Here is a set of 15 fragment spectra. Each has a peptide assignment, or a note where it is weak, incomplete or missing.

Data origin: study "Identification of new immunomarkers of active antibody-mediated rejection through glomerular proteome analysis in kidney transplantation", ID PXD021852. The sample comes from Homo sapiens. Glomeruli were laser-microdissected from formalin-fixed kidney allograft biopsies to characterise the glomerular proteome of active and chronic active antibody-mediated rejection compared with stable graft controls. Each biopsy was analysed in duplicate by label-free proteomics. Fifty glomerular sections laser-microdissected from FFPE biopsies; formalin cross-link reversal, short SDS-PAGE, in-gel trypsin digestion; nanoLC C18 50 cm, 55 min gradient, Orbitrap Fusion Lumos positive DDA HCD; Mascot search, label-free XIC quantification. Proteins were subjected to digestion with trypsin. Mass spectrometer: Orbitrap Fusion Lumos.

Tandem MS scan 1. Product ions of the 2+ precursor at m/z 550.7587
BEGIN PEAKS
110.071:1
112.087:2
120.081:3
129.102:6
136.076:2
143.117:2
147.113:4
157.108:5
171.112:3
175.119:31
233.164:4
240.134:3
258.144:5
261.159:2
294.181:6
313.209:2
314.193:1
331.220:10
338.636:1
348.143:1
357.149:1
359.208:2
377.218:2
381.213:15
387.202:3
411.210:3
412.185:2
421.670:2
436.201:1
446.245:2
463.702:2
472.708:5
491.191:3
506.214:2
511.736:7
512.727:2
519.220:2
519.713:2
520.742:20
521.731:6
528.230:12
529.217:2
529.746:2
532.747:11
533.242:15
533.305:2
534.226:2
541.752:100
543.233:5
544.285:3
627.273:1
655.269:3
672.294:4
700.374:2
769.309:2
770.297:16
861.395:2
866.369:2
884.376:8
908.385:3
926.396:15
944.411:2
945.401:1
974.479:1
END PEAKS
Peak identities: 175.12: y1 +R | 331.22: y2 +R | 446.25: y3 +D | 261.16: b2 +FL | 412.19: b3 +E[Cation:Na] | 655.27: b5 +NE | 770.30: b6 +D | 926.40: b7 +R | 463.70: b7²⁺ | 157.11: y1-H2O | 313.21: y2-H2O | 314.19: y2-NH3 | 908.39: b7-H2O | 233.16: a2 | 627.27: a5 | 541.75: precursor-H2O²⁺ | 112.09: Imm-R-NH3 | 120.08: Imm-F
Top hit: FLENEDRR + a sodium ion in place of a proton (+21.982 Da) (site open) (confidence 0.90)

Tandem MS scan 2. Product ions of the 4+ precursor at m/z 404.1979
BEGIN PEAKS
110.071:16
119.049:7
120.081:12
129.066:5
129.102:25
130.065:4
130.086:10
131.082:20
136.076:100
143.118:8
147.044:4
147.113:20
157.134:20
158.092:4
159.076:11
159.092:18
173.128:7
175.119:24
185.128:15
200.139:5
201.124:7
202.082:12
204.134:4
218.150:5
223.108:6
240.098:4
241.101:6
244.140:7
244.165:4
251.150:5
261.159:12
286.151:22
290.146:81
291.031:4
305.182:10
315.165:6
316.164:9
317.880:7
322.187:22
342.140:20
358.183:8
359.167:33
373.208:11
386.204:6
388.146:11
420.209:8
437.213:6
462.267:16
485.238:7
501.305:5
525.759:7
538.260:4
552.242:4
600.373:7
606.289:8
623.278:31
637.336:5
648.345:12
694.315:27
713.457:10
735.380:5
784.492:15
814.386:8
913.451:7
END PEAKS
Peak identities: 147.11: y1 +K | 218.15: y2 +A | 305.18: y3 +S | 420.21: y4 +N[Deamidated] | 606.29: y5 +W | 814.39: y7 +AH | 913.45: y8 +V | 525.76: y9²⁺ +H | 129.10: y1-H2O | 130.09: y1-NH3 | 200.14: y2-H2O | 201.12: y2-NH3 | 223.11: a2 | 110.07: Imm-H | 136.08: Imm-Y | 159.09: Imm-W
Top hit: YSAELHVAHWN[Deamidated]SAK (confidence 0.98)

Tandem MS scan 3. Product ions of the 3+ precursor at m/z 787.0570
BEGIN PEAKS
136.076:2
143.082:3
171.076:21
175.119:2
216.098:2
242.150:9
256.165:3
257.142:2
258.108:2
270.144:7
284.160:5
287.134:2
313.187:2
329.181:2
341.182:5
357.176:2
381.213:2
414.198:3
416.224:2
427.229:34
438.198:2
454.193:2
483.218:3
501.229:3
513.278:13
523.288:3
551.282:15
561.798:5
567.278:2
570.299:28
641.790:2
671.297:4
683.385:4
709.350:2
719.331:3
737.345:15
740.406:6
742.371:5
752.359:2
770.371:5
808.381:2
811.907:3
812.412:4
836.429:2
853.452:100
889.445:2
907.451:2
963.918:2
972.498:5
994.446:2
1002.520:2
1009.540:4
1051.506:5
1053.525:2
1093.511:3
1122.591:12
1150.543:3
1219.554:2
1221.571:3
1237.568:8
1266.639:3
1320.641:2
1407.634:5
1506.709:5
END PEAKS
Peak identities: 175.12: y1 +R | 416.22: y4 +P[Oxidation]GA | 513.28: y5 +P | 257.14: y5²⁺ | 570.30: y6 +G | 683.39: y7 +I | 740.41: y8 +G | 853.45: y9 +P[Oxidation] | 427.23: y9²⁺ | 1009.54: y11 +GV | 1122.59: y12 +P[Oxidation] | 561.80: y12²⁺ | 1266.64: y14 +GS | 811.91: y18²⁺ | 454.19: b5 | 737.35: b8 +P[Oxidation]GL | 994.45: b11 +P[Oxidation]GS | 1093.51: b12 +V | 1150.54: b13 +G | 1237.57: b14 +S | 1407.63: b16 +P[Oxidation]G | 1506.71: b17 +V | 836.43: y9-NH3 | 719.33: b8-H2O | 1219.55: b14-H2O | 709.35: a8 | 143.08: internal P[Oxidation]G-CO | 171.08: internal P[Oxidation]G | 258.11: internal P[Oxidation]GS | 270.14: internal P[Oxidation]GV | 284.16: internal P[Oxidation]GL | 341.18: internal GLP[Oxidation]G | 357.18: internal P[Oxidation]GSV | 381.21: internal PP[Oxidation]GL | 414.20: internal P[Oxidation]GSVG | 438.20: internal P[Oxidation]GPP[Oxidation]G | 501.23: internal P[Oxidation]GSVGS | 551.28: internal P[Oxidation]GPP[Oxidation]GL | 812.41: y18²⁺ M+1
Top hit: GEP[Oxidation]GPP[Oxidation]GLP[Oxidation]GSVGSP[Oxidation]GVP[Oxidation]GIGPP[Oxidation]GAR (confidence 0.65)

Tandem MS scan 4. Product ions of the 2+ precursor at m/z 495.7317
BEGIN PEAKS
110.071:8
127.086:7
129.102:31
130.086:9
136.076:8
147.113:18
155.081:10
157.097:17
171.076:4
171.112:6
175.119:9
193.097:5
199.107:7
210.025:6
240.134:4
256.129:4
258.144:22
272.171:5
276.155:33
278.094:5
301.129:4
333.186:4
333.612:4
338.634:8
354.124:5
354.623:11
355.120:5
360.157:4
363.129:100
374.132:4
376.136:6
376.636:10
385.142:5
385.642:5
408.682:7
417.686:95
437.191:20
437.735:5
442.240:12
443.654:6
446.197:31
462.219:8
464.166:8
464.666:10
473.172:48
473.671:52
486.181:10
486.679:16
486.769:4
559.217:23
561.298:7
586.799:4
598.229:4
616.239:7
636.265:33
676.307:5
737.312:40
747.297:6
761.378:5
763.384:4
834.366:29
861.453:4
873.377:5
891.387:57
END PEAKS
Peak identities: 147.11: y1 +K | 276.16: y2 +E | 462.22: y4 +AD | 636.27: y5 +C[Propionamide] | 737.31: y6 +T | 834.37: y7 +P | 417.69: y7²⁺ | 891.39: y8 +G | 446.20: y8²⁺ | 157.10: b2 +VG | 130.09: y1-NH3 | 258.14: y2-H2O | 360.16: y6-H2O²⁺ | 408.68: y7-H2O²⁺ | 873.38: y8-H2O | 437.19: y8-H2O²⁺ | 129.10: a2 | 127.09: internal GP-CO | 155.08: internal GP | 171.11: internal PT-CO | 199.11: internal PT | 256.13: internal GPT | 559.22: internal PTC[Propionamide]AD
Top hit: VGPTC[Propionamide]ADEK (confidence 0.75)

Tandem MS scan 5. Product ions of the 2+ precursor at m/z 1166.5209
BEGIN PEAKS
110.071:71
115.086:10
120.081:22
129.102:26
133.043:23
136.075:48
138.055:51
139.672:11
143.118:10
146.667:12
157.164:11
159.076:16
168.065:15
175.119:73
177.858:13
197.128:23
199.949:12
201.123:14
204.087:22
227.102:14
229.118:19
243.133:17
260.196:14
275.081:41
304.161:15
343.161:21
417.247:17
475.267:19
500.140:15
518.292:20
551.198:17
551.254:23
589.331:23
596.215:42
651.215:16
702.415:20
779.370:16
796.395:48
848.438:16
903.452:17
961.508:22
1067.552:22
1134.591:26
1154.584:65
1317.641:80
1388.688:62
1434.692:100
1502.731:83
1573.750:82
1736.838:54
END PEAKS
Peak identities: 175.12: y1 +R | 304.16: y2 +E | 417.25: y3 +I | 518.29: y4 +T | 589.33: y5 +A | 702.42: y6 +L | 1067.55: y8 +FW[Dioxidation] | 1154.58: y9 +S | 1317.64: y10 +Y | 1388.69: y11 +A | 1502.73: y12 +N | 1573.75: y13 +A | 1736.84: y14 +Y | 159.08: b2 +GT | 596.22: b5 +C[Carbamidomethyl]NY | 903.45: y7-NH3 | 243.13: internal IE | 275.08: internal C[Carbamidomethyl]N | 120.08: Imm-F | 133.04: Imm-C(cam) | 136.08: Imm-Y
Top hit: GTC[Carbamidomethyl]NYYANAYSFW[Dioxidation]LATIER (confidence 0.90)

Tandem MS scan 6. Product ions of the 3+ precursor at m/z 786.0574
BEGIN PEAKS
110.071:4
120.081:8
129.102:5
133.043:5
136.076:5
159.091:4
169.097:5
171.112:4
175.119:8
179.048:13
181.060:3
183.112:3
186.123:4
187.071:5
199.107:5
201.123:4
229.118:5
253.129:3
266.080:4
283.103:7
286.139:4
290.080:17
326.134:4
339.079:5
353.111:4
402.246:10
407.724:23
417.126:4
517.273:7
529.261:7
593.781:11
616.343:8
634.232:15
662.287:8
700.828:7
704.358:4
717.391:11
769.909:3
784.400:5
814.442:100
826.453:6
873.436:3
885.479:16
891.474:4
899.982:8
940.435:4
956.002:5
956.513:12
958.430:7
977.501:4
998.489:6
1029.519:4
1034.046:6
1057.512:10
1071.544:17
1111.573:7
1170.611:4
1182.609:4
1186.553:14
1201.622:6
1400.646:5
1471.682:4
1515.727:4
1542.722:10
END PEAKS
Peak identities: 175.12: y1 +R | 402.25: y3 +LN | 517.27: y4 +D | 616.34: y5 +V | 717.39: y6 +T | 814.44: y7 +P | 407.72: y7²⁺ | 885.48: y8 +A | 956.51: y9 +A | 1071.54: y10 +D | 1170.61: y11 +V | 891.47: y16²⁺ | 977.50: y18²⁺ +GD | 1034.05: y19²⁺ +L | 290.08: b2 +C[Carbamidomethyl]Q[Deamidated] | 1057.51: b9 | 529.26: b9²⁺ | 1186.55: b10 +E | 593.78: b10²⁺ | 1400.65: b12 +VD | 700.83: b12²⁺ | 1471.68: b13 +A | 1542.72: b14 +A | 940.44: b8-H2O | 133.04: a1 | 1029.52: a9 | 169.10: internal AP | 171.11: internal LG | 183.11: internal TV-H2O | 187.07: internal DA | 199.11: internal PT | 201.12: internal TV | 229.12: internal VE | 286.14: internal LGD
Top hit: C[Carbamidomethyl]Q[Deamidated]LGDRLNVEVDAAPTVDLNR (confidence 0.99)

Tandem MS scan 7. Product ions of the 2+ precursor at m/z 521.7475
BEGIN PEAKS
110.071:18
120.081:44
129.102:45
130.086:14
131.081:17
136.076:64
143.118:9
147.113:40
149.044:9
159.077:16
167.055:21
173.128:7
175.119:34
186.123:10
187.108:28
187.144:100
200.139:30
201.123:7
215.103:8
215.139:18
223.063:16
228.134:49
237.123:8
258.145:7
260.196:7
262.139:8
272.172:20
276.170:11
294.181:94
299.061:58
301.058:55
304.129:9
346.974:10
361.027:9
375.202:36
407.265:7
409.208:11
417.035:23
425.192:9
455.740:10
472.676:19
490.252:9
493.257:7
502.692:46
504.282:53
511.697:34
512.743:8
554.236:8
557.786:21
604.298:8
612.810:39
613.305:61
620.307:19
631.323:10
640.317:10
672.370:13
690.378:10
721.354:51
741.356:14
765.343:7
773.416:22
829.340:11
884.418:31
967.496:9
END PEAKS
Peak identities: 147.11: y1 +K | 260.20: y2 +I | 620.31: y5 +DC[Propionamide]A | 721.35: y6 +T | 884.42: y7 +Y | 159.08: b2 +GT | 129.10: y1-H2O | 130.09: y1-NH3 | 304.13: b3-H2O | 131.08: a2 | 512.74: precursor-H2O²⁺ | 136.08: Imm-Y
Top hit: GTYTDC[Propionamide]AIK (confidence 0.70)

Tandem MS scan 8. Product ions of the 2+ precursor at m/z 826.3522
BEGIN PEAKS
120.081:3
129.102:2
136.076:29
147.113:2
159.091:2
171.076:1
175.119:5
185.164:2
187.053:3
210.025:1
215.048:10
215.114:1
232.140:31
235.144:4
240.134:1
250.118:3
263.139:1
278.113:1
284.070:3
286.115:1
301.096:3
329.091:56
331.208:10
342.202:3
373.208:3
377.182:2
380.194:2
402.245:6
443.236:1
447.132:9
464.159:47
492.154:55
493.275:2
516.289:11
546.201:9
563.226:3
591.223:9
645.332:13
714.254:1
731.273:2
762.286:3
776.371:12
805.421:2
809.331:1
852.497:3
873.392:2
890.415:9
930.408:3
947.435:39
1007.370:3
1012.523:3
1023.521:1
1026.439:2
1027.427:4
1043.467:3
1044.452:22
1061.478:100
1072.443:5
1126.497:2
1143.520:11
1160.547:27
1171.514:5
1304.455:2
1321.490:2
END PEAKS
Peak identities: 175.12: y1 +R | 232.14: y2 +G | 331.21: y3 +V | 402.25: y4 +A | 516.29: y5 +N | 645.33: y6 +E | 776.37: y7 +M | 890.42: y8 +N | 947.44: y9 +G | 1061.48: y10 +N | 1160.55: y11 +V | 215.05: b2 +C[Pyro-carbamidomethyl]A | 329.09: b3 +N | 492.15: b4 +Y | 591.22: b5 +V | 762.29: b7 +NG | 1007.37: b9 +NM | 1321.49: b12 +ENA | 215.11: y2-NH3 | 873.39: y8-NH3 | 930.41: y9-NH3 | 1043.47: y10-H2O | 1044.45: y10-NH3 | 1143.52: y11-NH3 | 1304.46: b12-NH3 | 187.05: a2 | 301.10: a3 | 464.16: a4 | 563.23: a5 | 235.14: internal YV-CO | 250.12: internal NY-CO | 263.14: internal YV | 278.11: internal NY | 286.12: internal NGN | 377.18: internal NYV | 136.08: Imm-Y
Top hit: C[Pyro-carbamidomethyl]ANYVNGNMENAVGR (confidence 0.75)

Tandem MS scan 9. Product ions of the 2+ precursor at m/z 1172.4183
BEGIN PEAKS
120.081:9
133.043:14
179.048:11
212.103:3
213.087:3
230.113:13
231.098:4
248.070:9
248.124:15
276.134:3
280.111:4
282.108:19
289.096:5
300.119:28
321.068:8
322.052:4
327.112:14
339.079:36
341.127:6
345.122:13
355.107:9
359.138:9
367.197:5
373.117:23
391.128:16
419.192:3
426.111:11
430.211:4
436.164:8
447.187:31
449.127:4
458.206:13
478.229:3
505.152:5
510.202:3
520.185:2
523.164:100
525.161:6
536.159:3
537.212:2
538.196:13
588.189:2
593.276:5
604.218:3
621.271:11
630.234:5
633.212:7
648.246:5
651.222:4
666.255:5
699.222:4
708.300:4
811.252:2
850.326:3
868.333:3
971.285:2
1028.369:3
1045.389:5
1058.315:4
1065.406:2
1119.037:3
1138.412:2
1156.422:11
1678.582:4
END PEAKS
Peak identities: 179.05: y1 +C[Carbamidomethyl] | 339.08: y2 +C[Carbamidomethyl] | 426.11: y3 +S | 523.16: y4 +P | 651.22: y5 +Q | 811.25: y6 +C[Carbamidomethyl] | 971.29: y7 +C[Carbamidomethyl] | 1058.32: y8 +S | 1678.58: y13 | 231.10: b2 +[Formyl]-TT | 391.13: b3 +C[Carbamidomethyl] | 538.20: b4 +F | 666.26: b5 +Q | 321.07: y2-H2O | 505.15: y4-H2O | 633.21: y5-H2O | 213.09: b2-H2O | 373.12: b3-H2O | 520.19: b4-H2O | 648.25: b5-H2O | 510.20: a4 | 248.07: internal SC[Carbamidomethyl] | 276.13: internal FQ | 289.10: internal C[Carbamidomethyl]Q | 327.11: internal PSC[Carbamidomethyl]-H2O | 341.13: internal PTC[Carbamidomethyl]-H2O | 345.12: internal PSC[Carbamidomethyl] | 359.14: internal PTC[Carbamidomethyl] | 436.16: internal C[Carbamidomethyl]FQ | 449.13: internal C[Carbamidomethyl]C[Carbamidomethyl]Q | 458.21: internal PTC[Carbamidomethyl]V | 536.16: internal SC[Carbamidomethyl]C[Carbamidomethyl]Q | 537.21: internal TC[Carbamidomethyl]FQ | 621.27: internal PTC[Carbamidomethyl]VY | 708.30: internal PTC[Carbamidomethyl]VYS | 120.08: Imm-F | 133.04: Imm-C(cam)
Top hit: [Formyl]-TTC[Carbamidomethyl]FQPTC[Carbamidomethyl]VYSC[Carbamidomethyl]C[Carbamidomethyl]QPSC[Carbamidomethyl]C[Carbamidomethyl] (confidence 0.75); or T[Formyl]TC[Carbamidomethyl]FQPTC[Carbamidomethyl]VYSC[Carbamidomethyl]C[Carbamidomethyl]QPSC[Carbamidomethyl]C[Carbamidomethyl] (confidence 0.05); or TT[Formyl]C[Carbamidomethyl]FQPTC[Carbamidomethyl]VYSC[Carbamidomethyl]C[Carbamidomethyl]QPSC[Carbamidomethyl]C[Carbamidomethyl] (confidence 0.05)

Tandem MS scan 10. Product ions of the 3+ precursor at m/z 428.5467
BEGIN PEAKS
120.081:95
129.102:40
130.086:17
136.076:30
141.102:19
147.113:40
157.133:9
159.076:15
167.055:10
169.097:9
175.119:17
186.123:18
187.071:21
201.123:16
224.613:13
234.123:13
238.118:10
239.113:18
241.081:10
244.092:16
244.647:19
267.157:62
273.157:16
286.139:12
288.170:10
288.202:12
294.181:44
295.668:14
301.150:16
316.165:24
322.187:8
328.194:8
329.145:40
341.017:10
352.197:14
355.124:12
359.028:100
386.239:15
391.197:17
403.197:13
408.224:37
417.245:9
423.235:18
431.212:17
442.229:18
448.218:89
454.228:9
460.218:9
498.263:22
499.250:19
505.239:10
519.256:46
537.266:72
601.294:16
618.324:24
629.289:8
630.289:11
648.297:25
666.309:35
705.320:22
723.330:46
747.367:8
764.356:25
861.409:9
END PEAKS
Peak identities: 147.11: y1 +K | 294.18: y2 +F | 408.22: y3 +N | 537.27: y4 +E | 666.31: y5 +E | 723.33: y6 +G | 448.22: b3 +[Carbamidomethyl]-FKD | 224.61: b3²⁺ | 618.32: b5 +LG | 747.37: b6 +E | 129.10: y1-H2O | 130.09: y1-NH3 | 391.20: y3-NH3 | 519.26: y4-H2O | 648.30: y5-H2O | 705.32: y6-H2O | 316.17: b2-NH3 | 601.29: b5-NH3 | 301.15: b5-NH3²⁺ | 159.08: internal GE-CO | 187.07: internal GE | 244.09: internal EN | 286.14: internal DLG | 120.08: Imm-F
Top hit: [Carbamidomethyl]-FKDLGEENFK (confidence 0.40); or FK[Carbamidomethyl]DLGEENFK (confidence 0.30)

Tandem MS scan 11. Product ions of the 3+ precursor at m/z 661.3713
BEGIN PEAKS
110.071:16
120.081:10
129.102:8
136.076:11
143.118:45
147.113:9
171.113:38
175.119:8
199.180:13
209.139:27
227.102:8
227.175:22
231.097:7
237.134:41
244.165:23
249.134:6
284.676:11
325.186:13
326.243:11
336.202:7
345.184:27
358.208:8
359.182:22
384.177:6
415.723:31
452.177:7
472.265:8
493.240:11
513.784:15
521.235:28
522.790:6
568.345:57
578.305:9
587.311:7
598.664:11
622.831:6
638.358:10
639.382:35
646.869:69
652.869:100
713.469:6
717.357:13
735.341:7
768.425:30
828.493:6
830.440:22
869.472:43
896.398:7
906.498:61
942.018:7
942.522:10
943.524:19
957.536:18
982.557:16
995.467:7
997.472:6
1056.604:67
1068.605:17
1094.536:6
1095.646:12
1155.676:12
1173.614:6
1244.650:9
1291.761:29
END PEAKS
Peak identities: 147.11: y1 +K | 244.17: y2 +P | 358.21: y3 +N | 568.35: y5 +PL | 284.68: y5²⁺ | 639.38: y6 +A | 768.43: y7 +E | 869.47: y8 +T | 982.56: y9 +L | 1095.65: y10 +L | 906.50: y16²⁺ | 942.02: y17²⁺ +A | 171.11: b2 +VA | 129.10: y1-H2O | 143.12: a2 | 325.19: internal PLN | 717.36: internal PEE[Methyl]HPI | 110.07: Imm-H | 942.52: y17²⁺ M+1
Top hit: VAPEE[Methyl]HPILLTEAPLNPK (confidence 0.45); or VAPE[Methyl]EHPILLTEAPLNPK (confidence 0.45)

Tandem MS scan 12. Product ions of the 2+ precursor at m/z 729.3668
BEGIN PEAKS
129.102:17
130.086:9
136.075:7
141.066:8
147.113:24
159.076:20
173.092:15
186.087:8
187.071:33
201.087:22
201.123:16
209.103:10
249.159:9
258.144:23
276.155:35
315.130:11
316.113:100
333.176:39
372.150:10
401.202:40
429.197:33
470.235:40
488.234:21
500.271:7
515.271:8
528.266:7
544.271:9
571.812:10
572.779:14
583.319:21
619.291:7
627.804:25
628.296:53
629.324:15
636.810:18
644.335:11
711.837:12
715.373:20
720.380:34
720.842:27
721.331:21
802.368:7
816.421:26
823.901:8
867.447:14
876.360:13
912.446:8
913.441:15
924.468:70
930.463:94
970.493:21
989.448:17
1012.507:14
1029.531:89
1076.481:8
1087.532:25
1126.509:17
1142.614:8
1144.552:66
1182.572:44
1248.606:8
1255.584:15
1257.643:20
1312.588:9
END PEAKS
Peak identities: 147.11: y1 +K | 276.16: y2 +E | 488.23: y4 +PD | 644.34: y5 +R | 715.37: y6 +A | 816.42: y7 +T | 930.46: y8 +N | 1029.53: y9 +V | 515.27: y9²⁺ | 1142.61: y10 +I | 571.81: y10²⁺ | 1257.64: y11 +D | 629.32: y11²⁺ | 201.09: b2 +AE | 316.11: b3 +D | 429.20: b4 +I | 528.27: b5 +V | 970.49: b9 | 1182.57: b11 +PD | 129.10: y1-H2O | 130.09: y1-NH3 | 258.14: y2-H2O | 912.45: y8-H2O | 913.44: y8-NH3 | 1012.51: y9-NH3 | 173.09: a2 | 401.20: a4 | 500.27: a5
Top hit: AEDIVNTARPDEK (confidence 0.99)

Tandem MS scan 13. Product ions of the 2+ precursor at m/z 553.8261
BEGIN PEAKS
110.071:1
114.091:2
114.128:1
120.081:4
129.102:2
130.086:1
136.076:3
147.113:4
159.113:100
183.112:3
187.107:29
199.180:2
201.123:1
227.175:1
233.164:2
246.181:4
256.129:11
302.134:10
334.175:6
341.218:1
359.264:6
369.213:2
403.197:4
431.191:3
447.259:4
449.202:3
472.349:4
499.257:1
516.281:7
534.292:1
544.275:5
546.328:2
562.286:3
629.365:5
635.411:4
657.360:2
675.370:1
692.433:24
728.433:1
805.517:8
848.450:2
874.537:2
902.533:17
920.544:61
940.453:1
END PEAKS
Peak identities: 147.11: y1 +K | 246.18: y2 +V | 359.26: y3 +L | 472.35: y4 +L | 635.41: y5 +Y | 692.43: y6 +G | 805.52: y7 +I | 920.54: y8 +S[Formyl] | 187.11: b2 +SV | 302.13: b3 +S[Formyl] | 129.10: y1-H2O | 130.09: y1-NH3 | 902.53: y8-H2O | 159.11: a2 | 199.18: internal LL-CO | 227.18: internal LL | 334.18: internal IGY | 447.26: internal IGYL | 449.20: internal S[Formyl]IGY | 136.08: Imm-Y
Top hit: SVS[Formyl]IGYLLVK (confidence 0.90)

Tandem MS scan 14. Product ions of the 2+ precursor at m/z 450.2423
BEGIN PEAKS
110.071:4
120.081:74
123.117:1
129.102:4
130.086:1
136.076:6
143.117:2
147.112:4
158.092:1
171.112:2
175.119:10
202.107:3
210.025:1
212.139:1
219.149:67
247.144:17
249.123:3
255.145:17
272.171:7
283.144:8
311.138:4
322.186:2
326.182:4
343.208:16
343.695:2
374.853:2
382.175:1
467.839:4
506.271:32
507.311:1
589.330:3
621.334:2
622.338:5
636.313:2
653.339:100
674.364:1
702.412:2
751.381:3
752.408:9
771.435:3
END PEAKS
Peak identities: 175.12: y1 +R | 272.17: y2 +P | 343.21: y3 +A | 506.27: y4 +Y | 653.34: y5 +F | 752.41: y6 +V | 247.14: b2 +FV | 158.09: y1-NH3 | 255.15: y2-NH3 | 326.18: y3-NH3 | 636.31: y5-NH3 | 219.15: a2 | 283.14: internal FY-CO | 311.14: internal FY | 382.18: internal FYA | 120.08: Imm-F | 136.08: Imm-Y
Top hit: FVFYAPR (confidence 0.99)

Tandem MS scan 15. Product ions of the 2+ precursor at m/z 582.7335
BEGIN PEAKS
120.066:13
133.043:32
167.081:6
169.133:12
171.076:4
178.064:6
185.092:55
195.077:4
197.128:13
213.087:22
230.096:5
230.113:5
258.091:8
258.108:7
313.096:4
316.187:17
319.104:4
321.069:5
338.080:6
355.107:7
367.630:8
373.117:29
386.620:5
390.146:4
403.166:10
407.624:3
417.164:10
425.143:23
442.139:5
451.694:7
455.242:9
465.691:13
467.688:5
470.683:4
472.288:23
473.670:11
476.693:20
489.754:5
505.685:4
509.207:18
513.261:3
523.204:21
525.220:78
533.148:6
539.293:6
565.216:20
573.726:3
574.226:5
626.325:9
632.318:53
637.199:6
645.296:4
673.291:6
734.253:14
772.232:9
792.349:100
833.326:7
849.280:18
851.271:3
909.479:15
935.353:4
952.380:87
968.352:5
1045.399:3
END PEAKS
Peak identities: 120.07: y1 +T | 316.19: y3 +PV | 472.29: y4 +R | 632.32: y5 +C[Carbamidomethyl] | 792.35: y6 +C[Carbamidomethyl] | 952.38: y7 +C[Carbamidomethyl] | 476.69: y7²⁺ | 525.22: y8²⁺ +P | 213.09: b2 +DP | 373.12: b3 +C[Carbamidomethyl] | 533.15: b4 +C[Carbamidomethyl] | 849.28: b6 +C[Carbamidomethyl]R | 425.14: b6²⁺ | 473.67: b7²⁺ +P | 1045.40: b8 +V | 523.20: b8²⁺ | 935.35: y7-NH3 | 467.69: y7-H2O²⁺ | 195.08: b2-H2O | 355.11: b3-H2O | 185.09: a2 | 573.73: precursor-H2O²⁺ | 169.13: internal PV-CO | 197.13: internal PV | 230.10: internal PC[Carbamidomethyl]-CO | 258.09: internal PC[Carbamidomethyl] | 321.07: internal C[Carbamidomethyl]C[Carbamidomethyl] | 513.26: internal C[Carbamidomethyl]RPV | 574.23: internal C[Carbamidomethyl]C[Carbamidomethyl]RP | 637.20: internal C[Carbamidomethyl]C[Carbamidomethyl]C[Carbamidomethyl]R | 734.25: internal PC[Carbamidomethyl]C[Carbamidomethyl]C[Carbamidomethyl]R | 133.04: Imm-C(cam)
Top hit: DPC[Carbamidomethyl]C[Carbamidomethyl]C[Carbamidomethyl]RPVT (confidence 0.99)